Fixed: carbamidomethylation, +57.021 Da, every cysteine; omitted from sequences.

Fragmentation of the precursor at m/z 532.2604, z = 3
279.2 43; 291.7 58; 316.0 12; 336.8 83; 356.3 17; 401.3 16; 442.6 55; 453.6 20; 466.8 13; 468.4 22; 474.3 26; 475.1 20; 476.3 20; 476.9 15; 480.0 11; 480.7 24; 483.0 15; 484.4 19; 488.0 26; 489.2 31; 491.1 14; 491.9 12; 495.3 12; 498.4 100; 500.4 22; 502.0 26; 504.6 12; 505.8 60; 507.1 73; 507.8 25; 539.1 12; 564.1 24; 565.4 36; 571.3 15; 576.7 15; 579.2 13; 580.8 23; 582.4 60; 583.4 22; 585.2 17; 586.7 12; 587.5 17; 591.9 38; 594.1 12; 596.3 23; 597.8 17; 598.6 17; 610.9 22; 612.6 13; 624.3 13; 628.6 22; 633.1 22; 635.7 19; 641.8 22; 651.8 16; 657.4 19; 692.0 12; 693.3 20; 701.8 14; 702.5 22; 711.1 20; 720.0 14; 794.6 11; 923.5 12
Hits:
- RRPGDEPDDRPER | 0.99
Modifications: none; Chemical formula: C63H103N25O24; Theoretical neutral mass: 1593.7608 Da; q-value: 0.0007; Precursor neutral mass: 1593.759 Da
Peak labels: y3 at 401.3, y4^2+ at 279.2, y5^2+ at 336.8, y7^2+ at 442.6, y8^2+ at 507.1, y11^2+ at 641.8, y12^2+ at 720.0, b5 at 582.4, b5^2+ at 291.7, b6^2+ at 356.3, b8 at 923.5, b10^2+ at 597.8, b5 iso1 at 583.4

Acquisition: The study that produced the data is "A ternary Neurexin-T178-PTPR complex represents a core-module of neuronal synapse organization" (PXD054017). The study covers Mus musculus and Rattus norvegicus. Experimental condition: material: brain membrane fraction; treatment: affinity purification with anti-RTN4R; method: Orbitrap Elite, CID top10. The protein sample was treated with trypsin for digestion. Fragment tolerance: 0.5 m/z.